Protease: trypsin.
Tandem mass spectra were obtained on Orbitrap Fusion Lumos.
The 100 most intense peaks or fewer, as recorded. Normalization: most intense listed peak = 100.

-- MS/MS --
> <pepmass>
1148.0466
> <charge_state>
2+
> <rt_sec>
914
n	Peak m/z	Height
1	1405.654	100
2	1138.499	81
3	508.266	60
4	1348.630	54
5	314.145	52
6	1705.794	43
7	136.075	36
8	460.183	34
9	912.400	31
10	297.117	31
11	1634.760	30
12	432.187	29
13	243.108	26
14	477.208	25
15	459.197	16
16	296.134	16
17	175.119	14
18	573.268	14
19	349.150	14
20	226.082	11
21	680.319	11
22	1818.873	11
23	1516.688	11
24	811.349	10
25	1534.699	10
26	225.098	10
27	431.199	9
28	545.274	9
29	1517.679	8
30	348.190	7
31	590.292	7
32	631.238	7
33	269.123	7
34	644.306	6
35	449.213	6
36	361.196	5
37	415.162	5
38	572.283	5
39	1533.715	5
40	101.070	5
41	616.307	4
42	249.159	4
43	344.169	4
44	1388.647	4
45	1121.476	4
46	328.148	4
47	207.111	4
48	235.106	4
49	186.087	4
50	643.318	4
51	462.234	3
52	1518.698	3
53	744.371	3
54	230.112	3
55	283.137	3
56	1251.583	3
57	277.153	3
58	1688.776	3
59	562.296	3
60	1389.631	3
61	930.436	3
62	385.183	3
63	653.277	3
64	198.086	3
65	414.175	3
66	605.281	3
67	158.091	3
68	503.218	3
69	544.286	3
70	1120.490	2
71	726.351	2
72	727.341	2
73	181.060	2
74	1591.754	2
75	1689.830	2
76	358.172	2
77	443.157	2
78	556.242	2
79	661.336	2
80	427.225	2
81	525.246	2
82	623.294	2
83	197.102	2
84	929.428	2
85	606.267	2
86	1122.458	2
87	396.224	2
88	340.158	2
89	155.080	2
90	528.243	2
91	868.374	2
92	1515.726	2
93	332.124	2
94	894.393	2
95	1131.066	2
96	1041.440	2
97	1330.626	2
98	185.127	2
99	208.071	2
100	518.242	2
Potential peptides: {"QNAYIATQGPLPETMGDFWR": 0.99}
Modifications: none; Mass error: -0.2 ppm; Intensity explained: 86%; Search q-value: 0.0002; Order not fixed by the main ion series: Q1-N2
Matched peaks:
- a1, 101.070
- Imm-Y, 136.075
- internal GP, 155.080
- y1-NH3, 158.091
- y1, 175.119
- internal IA, 185.127
- internal NA, 186.087
- internal AY-CO, 207.111
- b2-H2O, 225.098
- b2-NH3, 226.082
- internal TQ, 230.112
- internal AY, 235.106
- b2, 243.108
- internal YI-CO, 249.159
- internal YI, 277.153
- internal QGP, 283.137
- b3-H2O, 296.134
- b3-NH3, 297.117
- b3, 314.145
- internal PET, 328.148
- y2-NH3, 344.169
- internal AYI, 348.190
- internal NAY, 349.150
- internal ATQG, 358.172
- y2, 361.196
- internal QGPL, 396.224
- a4, 449.213
- b4-H2O, 459.197
- b4-NH3, 460.183
- internal NAYI, 462.234
- b4, 477.208
- y3, 508.266
- a5, 562.296
- b5-H2O, 572.283
- b5-NH3, 573.268
- b5, 590.292
- y4-H2O, 605.281
- y4-NH3, 606.267
- y4, 623.294
- internal PETMGD, 631.238
- b6-H2O, 643.318
- b6-NH3, 644.306
- b6, 661.336
- y5, 680.319
- b7-H2O, 744.371
- y6, 811.349
- y7-H2O, 894.393
- y7, 912.400
- b9-NH3, 930.436
- y8, 1041.440
- y9-H2O, 1120.490
- y9-NH3, 1121.476
- y9, 1138.499
- y10, 1251.583
- y11-H2O, 1330.626
- y11, 1348.630
- y12, 1405.654
- y13-NH3, 1516.688
- y13-NH3 13C, 1517.679
- y13, 1533.715
- y14, 1634.760
- y15-NH3, 1688.776
- y15, 1705.794
- y16, 1818.873